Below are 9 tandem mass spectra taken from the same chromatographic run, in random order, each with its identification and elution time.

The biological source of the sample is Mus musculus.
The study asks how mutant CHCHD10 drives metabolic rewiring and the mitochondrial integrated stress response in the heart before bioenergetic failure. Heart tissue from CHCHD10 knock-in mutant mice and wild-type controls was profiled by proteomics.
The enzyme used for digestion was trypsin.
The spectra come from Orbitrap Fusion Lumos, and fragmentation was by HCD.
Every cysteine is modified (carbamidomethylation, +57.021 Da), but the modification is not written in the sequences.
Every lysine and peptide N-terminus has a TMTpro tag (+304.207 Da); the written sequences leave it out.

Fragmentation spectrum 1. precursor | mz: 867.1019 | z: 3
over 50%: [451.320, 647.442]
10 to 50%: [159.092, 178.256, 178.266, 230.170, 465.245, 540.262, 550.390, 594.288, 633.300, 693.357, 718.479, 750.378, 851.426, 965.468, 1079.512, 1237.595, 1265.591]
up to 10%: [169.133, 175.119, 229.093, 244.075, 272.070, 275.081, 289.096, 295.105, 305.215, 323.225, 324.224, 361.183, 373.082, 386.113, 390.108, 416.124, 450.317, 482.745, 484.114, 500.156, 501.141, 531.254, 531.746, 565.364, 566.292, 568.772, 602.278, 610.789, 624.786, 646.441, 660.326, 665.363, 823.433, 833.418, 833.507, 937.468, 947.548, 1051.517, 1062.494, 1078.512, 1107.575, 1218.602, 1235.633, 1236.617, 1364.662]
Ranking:
* CEVGTNNWVQCNDAPVK (99%)
What each peak is: 647.442 = y(3) | 451.320 = y(1) | 1079.512 = b(7) | 159.092 = W immonium | 693.357 = b(3) | 594.288 = b(2) | 718.479 = y(4) | 965.468 = b(6) | 851.426 = b(5) | 1265.591 = b(8) | 750.378 = b(4) | 550.390 = y(2) | 1237.595 = a(8) | 465.245 = b(1) | 833.507 = y(5) | 305.215 = tag ion | 665.363 = a(3) | 390.108 = int CND | 1364.662 = b(9) | 1107.575 = y(7) | 1235.633 = y(8) | 833.418 = b(5)-H2O | 1051.517 = a(7) | 947.548 = y(6) | 1218.602 = y(8)-NH3 | 289.096 = int QC | 275.081 = int CN | 324.224 = y(3)^2 | 1062.494 = b(7)-NH3 | 937.468 = a(6) | 823.433 = a(5) | 229.093 = int NN | 566.292 = a(2)
Recorded at 53.2 min

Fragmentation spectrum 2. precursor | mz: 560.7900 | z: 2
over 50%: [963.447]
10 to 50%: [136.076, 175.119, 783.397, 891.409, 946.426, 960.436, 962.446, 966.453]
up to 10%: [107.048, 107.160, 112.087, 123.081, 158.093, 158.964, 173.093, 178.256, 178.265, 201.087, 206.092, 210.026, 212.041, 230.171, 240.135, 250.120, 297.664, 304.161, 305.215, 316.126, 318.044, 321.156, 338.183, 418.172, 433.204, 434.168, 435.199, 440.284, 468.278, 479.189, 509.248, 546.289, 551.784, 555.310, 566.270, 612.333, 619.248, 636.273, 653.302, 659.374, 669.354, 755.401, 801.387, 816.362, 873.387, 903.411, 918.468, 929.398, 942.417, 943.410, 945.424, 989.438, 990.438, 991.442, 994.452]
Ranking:
* YSGGNYR (99%)
What each peak is: 175.119 = y(1) | 783.397 = b(5) | 136.076 = Y immonium | 669.354 = b(4) | 653.302 = y(6) | 468.278 = b(1) | 158.093 = y(1)-NH3 | 321.156 = y(2)-NH3 | 555.310 = b(2) | 566.270 = y(5) | 551.784 = p-H2O^2 | 435.199 = y(3)-NH3 | 612.333 = b(3) | 755.401 = a(5) | 440.284 = a(1) | 338.183 = y(2) | 305.215 = tag ion | 112.087 = R-NH3 immonium | 636.273 = y(6)-NH3 | 509.248 = y(4) | 316.126 = int SGGN
Recorded at 15.7 min

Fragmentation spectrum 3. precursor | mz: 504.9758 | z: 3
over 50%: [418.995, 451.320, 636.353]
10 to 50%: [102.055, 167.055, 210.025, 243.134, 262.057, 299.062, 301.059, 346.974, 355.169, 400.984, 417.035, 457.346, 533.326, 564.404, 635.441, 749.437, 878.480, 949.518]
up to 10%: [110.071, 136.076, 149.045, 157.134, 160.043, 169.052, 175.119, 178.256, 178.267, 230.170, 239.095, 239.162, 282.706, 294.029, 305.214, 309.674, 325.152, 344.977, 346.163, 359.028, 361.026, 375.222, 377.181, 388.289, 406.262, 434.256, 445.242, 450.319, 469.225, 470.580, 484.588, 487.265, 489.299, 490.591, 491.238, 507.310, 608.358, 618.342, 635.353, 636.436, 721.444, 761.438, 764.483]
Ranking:
* TTELEALK (99%)
What each peak is: 636.353 = b(3) | 451.320 = y(1) | 749.437 = b(4) | 564.404 = y(2) | 878.480 = b(5) | 635.441 = y(3) | 102.055 = E immonium | 949.518 = b(6) | 243.134 = int EL | 507.310 = b(2) | 305.214 = tag ion | 406.262 = b(1) | 608.358 = a(3) | 489.299 = b(2)-H2O | 618.342 = b(3)-H2O | 721.444 = a(4) | 282.706 = y(2)^2 | 764.483 = y(4)
Recorded at 56.2 min

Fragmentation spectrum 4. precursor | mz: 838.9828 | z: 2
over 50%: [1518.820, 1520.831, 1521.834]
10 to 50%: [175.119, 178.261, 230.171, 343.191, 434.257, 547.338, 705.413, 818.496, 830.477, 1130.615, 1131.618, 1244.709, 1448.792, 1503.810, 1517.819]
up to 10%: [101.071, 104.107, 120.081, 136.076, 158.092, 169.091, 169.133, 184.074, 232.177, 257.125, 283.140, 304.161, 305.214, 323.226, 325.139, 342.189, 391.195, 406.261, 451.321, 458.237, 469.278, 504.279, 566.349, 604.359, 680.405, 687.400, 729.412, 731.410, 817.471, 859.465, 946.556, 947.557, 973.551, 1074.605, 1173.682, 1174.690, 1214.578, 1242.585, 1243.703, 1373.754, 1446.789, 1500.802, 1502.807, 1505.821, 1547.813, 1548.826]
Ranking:
* ELGTIQQVISER (99%)
What each peak is: 434.257 = b(1) | 175.119 = y(1) | 705.413 = b(4) | 547.338 = b(2) | 818.496 = b(5) | 1130.615 = y(10) | 1243.703 = y(11) | 947.557 = b(6)+i | 305.214 = tag ion | 946.556 = b(6) | 504.279 = y(4) | 859.465 = y(7) | 604.359 = b(3) | 406.261 = a(1) | 1074.605 = b(7) | 158.092 = y(1)-NH3 | 731.410 = y(6) | 391.195 = y(3) | 687.400 = b(4)-H2O | 304.161 = y(2) | 101.071 = Q immonium | 1173.682 = b(8) | 469.278 = int IQQV
Recorded at 70.7 min

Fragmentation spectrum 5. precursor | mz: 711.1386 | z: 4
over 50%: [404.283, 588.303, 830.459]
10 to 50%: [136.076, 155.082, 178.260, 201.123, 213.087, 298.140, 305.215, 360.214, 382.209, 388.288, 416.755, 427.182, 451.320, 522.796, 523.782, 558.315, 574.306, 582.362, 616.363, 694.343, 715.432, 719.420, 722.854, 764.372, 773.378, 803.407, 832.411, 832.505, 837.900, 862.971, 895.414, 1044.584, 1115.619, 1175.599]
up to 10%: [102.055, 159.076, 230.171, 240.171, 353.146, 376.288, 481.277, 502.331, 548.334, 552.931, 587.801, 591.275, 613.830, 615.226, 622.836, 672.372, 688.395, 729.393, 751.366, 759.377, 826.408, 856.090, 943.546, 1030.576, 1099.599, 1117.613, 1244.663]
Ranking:
* VPDVDISSPGINVEAPDIHMK (99%)
What each peak is: 830.459 = b(5) | 404.283 = b(1) | 451.320 = y(1) | 616.363 = b(3) | 1044.584 = y(6) | 582.362 = y(2) | 719.420 = y(3) | 305.215 = tag ion | 522.796 = y(6)^2 | 427.182 = int PDVD | 862.971 = y(13)^2 | 715.432 = b(4) | 360.214 = y(3)^2 | 213.087 = int PD | 382.209 = int PGIN | 155.082 = int PG | 832.505 = y(4) | 416.755 = y(4)^2 | 558.315 = y(7)^2 | 1115.619 = y(7) | 298.140 = int EAP | 201.123 = int IS | 481.277 = int PGINV | 376.288 = a(1) | 729.393 = y(10)^2 | 943.546 = b(6) | 622.836 = y(8)^2 | 1244.663 = y(8) | 1099.599 = b(8)-H2O | 1117.613 = b(8) | 672.372 = y(9)^2 | 102.055 = E immonium | 613.830 = y(8)-H2O^2 | 1030.576 = b(7)
Recorded at 78.1 min

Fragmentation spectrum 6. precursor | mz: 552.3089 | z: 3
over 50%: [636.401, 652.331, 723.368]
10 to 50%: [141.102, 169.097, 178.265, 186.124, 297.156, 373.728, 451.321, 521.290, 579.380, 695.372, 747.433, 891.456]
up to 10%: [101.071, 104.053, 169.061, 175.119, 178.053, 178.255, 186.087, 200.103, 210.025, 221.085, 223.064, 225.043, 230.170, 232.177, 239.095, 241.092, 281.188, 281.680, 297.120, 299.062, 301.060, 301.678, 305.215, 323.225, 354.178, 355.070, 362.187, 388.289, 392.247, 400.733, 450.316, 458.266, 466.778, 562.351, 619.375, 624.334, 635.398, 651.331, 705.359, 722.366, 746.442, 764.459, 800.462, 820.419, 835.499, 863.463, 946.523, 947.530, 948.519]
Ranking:
* SEMAPAQGQK (99%)
What each peak is: 723.368 = b(4) | 652.331 = b(3) | 636.401 = y(3) | 451.321 = y(1) | 521.290 = b(2) | 169.097 = int AP | 297.156 = int PAQ | 747.433 = y(4)-NH3 | 695.372 = a(4) | 579.380 = y(2) | 891.456 = b(6) | 141.102 = int AP-CO | 466.778 = y(6)^2 | 624.334 = a(3) | 305.215 = tag ion | 764.459 = y(4) | 562.351 = y(2)-NH3 | 101.071 = Q immonium | 619.375 = y(3)-NH3 | 186.087 = int QG | 392.247 = b(1) | 458.266 = y(6)-NH3^2 | 281.680 = y(2)-NH3^2 | 835.499 = y(5) | 705.359 = b(4)-H2O | 354.178 = int PAQG | 104.053 = M immonium | 863.463 = a(6) | 820.419 = b(5) | 200.103 = int AQ
Recorded at 23.9 min

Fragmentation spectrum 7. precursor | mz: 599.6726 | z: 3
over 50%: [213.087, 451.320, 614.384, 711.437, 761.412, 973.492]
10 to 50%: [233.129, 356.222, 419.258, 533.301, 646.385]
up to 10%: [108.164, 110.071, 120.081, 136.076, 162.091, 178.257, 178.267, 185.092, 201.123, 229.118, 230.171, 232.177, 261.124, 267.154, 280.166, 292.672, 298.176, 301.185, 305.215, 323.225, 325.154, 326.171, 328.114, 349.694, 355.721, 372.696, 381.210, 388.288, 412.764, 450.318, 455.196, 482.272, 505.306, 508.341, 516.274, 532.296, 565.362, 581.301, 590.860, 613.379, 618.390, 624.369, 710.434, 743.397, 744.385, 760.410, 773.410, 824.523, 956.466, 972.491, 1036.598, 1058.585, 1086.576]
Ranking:
* NNLDPDLPYK (99%)
What each peak is: 761.412 = b(4) | 711.437 = y(3) | 451.320 = y(1) | 614.384 = y(2) | 973.492 = b(6) | 213.087 = int DP | 533.301 = b(2) | 356.222 = y(3)^2 | 233.129 = int PY-CO | 646.385 = b(3) | 419.258 = b(1) | 326.171 = int LDP | 328.114 = int DPD | 305.215 = tag ion | 1086.576 = b(7) | 618.390 = a(3) | 185.092 = int DP-CO | 744.385 = b(4)-NH3 | 261.124 = int PY | 956.466 = b(6)-NH3 | 136.076 = Y immonium | 824.523 = y(4) | 412.764 = y(4)^2 | 505.306 = a(2) | 1058.585 = a(7) | 229.118 = int LD | 1036.598 = y(6) | 516.274 = b(2)-NH3 | 743.397 = b(4)-H2O | 201.123 = int LD-CO
Recorded at 56.7 min

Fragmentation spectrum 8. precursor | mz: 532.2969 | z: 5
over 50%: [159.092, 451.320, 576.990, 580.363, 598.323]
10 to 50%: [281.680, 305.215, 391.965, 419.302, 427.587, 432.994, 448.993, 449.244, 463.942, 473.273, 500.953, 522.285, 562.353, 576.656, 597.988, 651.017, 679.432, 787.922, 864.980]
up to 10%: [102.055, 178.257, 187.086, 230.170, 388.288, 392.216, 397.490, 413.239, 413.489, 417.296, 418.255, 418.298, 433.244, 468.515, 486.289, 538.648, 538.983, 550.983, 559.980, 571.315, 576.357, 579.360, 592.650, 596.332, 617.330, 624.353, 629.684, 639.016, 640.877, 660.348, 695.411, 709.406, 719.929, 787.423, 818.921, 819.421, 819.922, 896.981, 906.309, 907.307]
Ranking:
* RKEEEHM(+15.99)IDWVEK (99%)
What each peak is: 580.363 = y(2) | 598.323 = b(9)^3 | 159.092 = W immonium | 451.320 = y(1) | 473.273 = b(6)^3 | 522.285 = b(7)^3 | 562.353 = y(2)-H2O | 281.680 = y(2)-H2O^2 | 679.432 = y(3) | 305.215 = tag ion | 427.587 = b(5)^3 | 896.981 = b(9)^2 | 709.406 = b(6)^2 | 559.980 = b(8)^3 | 640.877 = b(5)^2 | 660.348 = b(10)^3 | 576.357 = b(4)^2 | 102.055 = E immonium
Recorded at 37.8 min

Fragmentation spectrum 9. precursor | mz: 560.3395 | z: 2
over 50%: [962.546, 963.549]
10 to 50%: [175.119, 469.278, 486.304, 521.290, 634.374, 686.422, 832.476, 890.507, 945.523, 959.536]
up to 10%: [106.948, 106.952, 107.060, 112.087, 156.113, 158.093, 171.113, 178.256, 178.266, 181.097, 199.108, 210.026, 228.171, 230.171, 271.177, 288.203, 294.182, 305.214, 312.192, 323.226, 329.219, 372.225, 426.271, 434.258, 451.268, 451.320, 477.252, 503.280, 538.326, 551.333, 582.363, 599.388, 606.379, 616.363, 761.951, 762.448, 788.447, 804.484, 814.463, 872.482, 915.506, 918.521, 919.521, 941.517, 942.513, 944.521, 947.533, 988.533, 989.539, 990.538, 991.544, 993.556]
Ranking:
* ESLPTLR (99%)
What each peak is: 634.374 = b(3) | 175.119 = y(1) | 686.422 = y(6) | 469.278 = y(4)-NH3 | 521.290 = b(2) | 832.476 = b(5) | 486.304 = y(4) | 434.258 = b(1) | 606.379 = a(3) | 271.177 = y(2)-NH3 | 814.463 = b(5)-H2O | 551.333 = p-H2O^2 | 158.093 = y(1)-NH3 | 616.363 = b(3)-H2O | 599.388 = y(5) | 294.182 = int LPT-H2O | 288.203 = y(2) | 305.214 = tag ion | 312.192 = int LPT | 372.225 = y(3)-NH3 | 582.363 = y(5)-NH3 | 503.280 = b(2)-H2O | 112.087 = R-NH3 immonium | 804.484 = a(5)
Recorded at 42.1 min